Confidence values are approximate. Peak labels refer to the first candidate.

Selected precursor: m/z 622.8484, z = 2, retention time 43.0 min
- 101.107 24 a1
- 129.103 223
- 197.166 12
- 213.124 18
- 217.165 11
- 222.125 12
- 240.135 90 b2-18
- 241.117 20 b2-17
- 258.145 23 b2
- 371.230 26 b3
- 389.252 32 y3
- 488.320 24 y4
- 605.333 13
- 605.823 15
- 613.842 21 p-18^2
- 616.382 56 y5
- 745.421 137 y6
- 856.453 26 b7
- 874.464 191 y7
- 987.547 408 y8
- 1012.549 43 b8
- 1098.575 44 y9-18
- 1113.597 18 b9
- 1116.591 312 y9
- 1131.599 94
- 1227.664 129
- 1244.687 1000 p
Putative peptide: KELEEQVRTI (prob. 0.99)
PTMs: none
Formula: C53H93N15O19
Calculated mass: 1243.6772 Da
Matched intensity: 83%
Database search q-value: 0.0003
Species: Homo sapiens
Measured neutral mass: 1243.682 Da
Residues whose order the peaks leave open: none

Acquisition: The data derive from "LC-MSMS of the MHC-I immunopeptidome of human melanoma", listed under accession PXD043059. Taxonomy: Homo sapiens. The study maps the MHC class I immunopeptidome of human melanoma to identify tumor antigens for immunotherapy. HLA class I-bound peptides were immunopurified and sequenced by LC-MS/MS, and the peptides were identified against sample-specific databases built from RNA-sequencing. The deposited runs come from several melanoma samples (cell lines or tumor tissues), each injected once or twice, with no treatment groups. Experimental condition: extract: MHC class I immunoprecipitated peptides. Sample preparation did not include digestion with a protease. The spectra were recorded on orbitrap.